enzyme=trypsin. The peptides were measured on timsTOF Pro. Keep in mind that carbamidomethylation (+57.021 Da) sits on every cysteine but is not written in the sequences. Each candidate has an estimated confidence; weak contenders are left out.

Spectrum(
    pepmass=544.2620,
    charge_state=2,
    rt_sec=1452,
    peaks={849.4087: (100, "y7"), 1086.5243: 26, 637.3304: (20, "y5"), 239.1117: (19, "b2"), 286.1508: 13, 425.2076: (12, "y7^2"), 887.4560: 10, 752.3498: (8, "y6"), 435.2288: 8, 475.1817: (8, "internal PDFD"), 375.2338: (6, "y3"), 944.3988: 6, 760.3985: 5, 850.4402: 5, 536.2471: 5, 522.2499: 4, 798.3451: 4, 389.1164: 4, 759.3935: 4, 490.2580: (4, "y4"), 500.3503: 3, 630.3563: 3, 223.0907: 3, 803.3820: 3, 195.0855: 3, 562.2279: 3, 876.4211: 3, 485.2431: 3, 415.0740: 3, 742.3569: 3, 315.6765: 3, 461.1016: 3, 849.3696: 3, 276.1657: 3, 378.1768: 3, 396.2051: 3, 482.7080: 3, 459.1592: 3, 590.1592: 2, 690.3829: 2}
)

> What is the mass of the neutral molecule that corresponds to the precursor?
Evaluating 2 × (m/z − 1.00728) gives 1086.509 Da.

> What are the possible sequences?
#1 THPDFDLSR, 99%

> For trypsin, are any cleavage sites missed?
No.